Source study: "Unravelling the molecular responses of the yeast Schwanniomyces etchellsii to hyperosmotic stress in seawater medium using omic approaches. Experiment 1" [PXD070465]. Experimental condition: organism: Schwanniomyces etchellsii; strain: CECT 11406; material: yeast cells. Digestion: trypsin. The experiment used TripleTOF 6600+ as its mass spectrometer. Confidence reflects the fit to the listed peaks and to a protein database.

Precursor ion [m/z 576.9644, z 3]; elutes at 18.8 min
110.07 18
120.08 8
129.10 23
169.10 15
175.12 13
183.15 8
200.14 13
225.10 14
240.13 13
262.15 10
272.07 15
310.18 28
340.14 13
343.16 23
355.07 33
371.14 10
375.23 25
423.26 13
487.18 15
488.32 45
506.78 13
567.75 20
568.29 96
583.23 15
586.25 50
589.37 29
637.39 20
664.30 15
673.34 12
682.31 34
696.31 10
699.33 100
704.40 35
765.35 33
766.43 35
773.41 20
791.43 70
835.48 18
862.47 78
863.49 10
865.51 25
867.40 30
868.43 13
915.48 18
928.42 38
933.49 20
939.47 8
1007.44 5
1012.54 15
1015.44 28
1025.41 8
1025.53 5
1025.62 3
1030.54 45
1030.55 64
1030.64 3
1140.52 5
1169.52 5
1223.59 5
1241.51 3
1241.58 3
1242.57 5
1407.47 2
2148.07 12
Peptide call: VDQENIPAASDTIISR
How sure: almost certain
Mods: none; Formula: C72H121N21O28; Monoisotopic mass: 1727.8690 Da; Mass error: +1.4 ppm; Explained intensity: 52%; Precursor neutral mass: 1727.871 Da; Residues the ladder does not order: V1-Q3, E4-N5
Fragment annotation: int. PA 169.10 | y1 175.12 | int. PAA 240.13 | y2 262.15 | b3 343.16 | y3 375.23 | int. DQEN 487.18 | y4 488.32 | y10-H2O^2 506.78 | b5 586.25 | y5 589.37 | b6-NH3 682.31 | b6 699.33 | y6 704.40 | y7-H2O 773.41 | y7 791.43 | y8 862.47 | b8 867.40 | y9-H2O 915.48 | y9 933.49 | y10-H2O 1012.54 | y10 1030.55 | b11 1140.52 | b12 1241.58